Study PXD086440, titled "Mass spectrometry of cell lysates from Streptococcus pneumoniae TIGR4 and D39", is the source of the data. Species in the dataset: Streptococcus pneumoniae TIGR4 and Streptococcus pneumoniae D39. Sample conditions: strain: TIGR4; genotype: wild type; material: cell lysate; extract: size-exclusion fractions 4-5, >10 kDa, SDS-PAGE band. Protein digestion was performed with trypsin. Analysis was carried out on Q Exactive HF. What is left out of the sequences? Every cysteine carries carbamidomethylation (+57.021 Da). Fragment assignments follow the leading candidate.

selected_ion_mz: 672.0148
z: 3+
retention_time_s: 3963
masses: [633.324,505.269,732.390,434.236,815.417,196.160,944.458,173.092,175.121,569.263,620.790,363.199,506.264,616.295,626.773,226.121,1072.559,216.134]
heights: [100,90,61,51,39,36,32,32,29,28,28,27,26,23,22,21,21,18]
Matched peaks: 175.121 (y1) | 363.199 (y3) | 434.236 (y4) | 505.269 (y5) | 633.324 (y6) | 732.390 (y7) | 216.134 (b2) | 616.295 (y6-NH3)
Assignment: SKITTSLFQEM[Oxidation]VQAASTR (very likely, 90%)
Mods: oxidation on M11; Formula: C85H144N24O30S; Error: +1.2 ppm; Explained intensity: 58%; Backbone bonds with an ion: 7 of 17; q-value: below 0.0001; Source protein: DhaL domain-containing protein (SPD_0403, A0A0H2ZQS9); Position in protein: 2-19